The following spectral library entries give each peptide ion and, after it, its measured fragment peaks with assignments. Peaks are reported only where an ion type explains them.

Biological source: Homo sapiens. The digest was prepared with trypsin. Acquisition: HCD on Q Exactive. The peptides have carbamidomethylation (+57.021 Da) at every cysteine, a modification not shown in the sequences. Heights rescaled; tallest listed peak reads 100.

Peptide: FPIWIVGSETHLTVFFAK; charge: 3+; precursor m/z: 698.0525
102.06	8	immonium E
110.07	44	immonium H
120.08	100	immonium F
129.10	33	y1-H2O
130.09	25	y1-NH3
147.11	35	y1
159.09	24	immonium W
183.15	50	internal-PI-CO
201.12	10	y2-NH3
211.14	28	internal-PI
217.13	42	a2
218.15	23	y2
245.13	52	b2
272.18	52	internal-IW-CO
300.17	50	internal-IW
358.21	12	b3
365.22	14	y3
366.18	8	internal-FFA
397.22	22	internal-PIW
510.31	9	internal-PIWI
512.29	12	y4
516.30	8	a4
544.30	9	b4
668.85	19	y12(2+)
712.40	16	y6
718.39	23	y13(2+)
774.93	9	y14(2+)
825.49	14	y7
867.97	10	y15(2+)
868.47	16	y15(2+)+i
962.55	8	y8
1336.70	10	y12
Estimated probability: 90%

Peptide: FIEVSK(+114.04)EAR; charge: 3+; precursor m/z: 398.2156
102.06	4	immonium E
120.08	100	immonium F
175.12	15	y1
201.12	28	internal-EV-CO
211.11	4	internal-EV-H2O
215.14	10	internal-IE-CO
229.12	4	internal-EV
233.17	55	a2
243.13	10	internal-IE
246.16	21	y2
261.16	9	b2
352.69	5	y5(2+)
375.20	22	y3
400.72	9	b6-H2O(2+)
617.34	4	y4
704.37	19	y5
803.44	4	y6
Estimated probability: 99%

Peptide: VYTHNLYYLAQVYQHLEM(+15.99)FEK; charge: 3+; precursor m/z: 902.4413
101.07	23	immonium Q
110.07	61	immonium H
120.08	43	immonium F
129.10	24	y1-H2O
130.09	17	y1-NH3
136.08	100	immonium Y
147.11	30	y1
200.10	14	internal-AQ
200.14	11	internal-NL-CO
228.13	15	internal-NL
235.14	29	a2
239.11	20	internal-TH
249.16	10	internal-LY-CO
252.11	12	internal-HN
258.15	11	y2-H2O
263.14	16	b2
276.16	9	y2
277.16	10	internal-LY
327.13	8	internal-YY
353.16	7	internal-THN
391.20	15	internal-NLY
423.23	9	y3
475.23	9	y7(2+)
615.29	10	b5
699.30	8	y5
728.37	10	b6
812.39	12	y6
885.45	15	y7-CH4SO
891.44	18	b7
949.45	13	y7
1054.50	18	b8
1176.57	12	y9-CH4SO
1238.63	7	b10
1240.57	13	y9
Estimated probability: 99%

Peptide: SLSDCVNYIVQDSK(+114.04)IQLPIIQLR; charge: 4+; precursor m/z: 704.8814
101.07	10	immonium Q
133.04	8	immonium C(cam)
136.08	33	immonium Y
173.13	54	a2
175.12	19	y1
183.15	20	internal-LP-CO
201.12	23	b2
211.14	10	internal-LP
228.13	7	internal-VQ
242.15	7	internal-IQ
244.09	6	internal-QD
343.16	5	internal-VQD
370.25	27	y6(2+)
416.26	10	y3
529.35	26	y4
642.43	13	y5
739.48	100	y6
776.32	5	b7
852.57	13	y7
921.38	6	b8-H2O
939.39	8	b8
980.63	15	y8
1093.71	5	y9
Estimated probability: 99%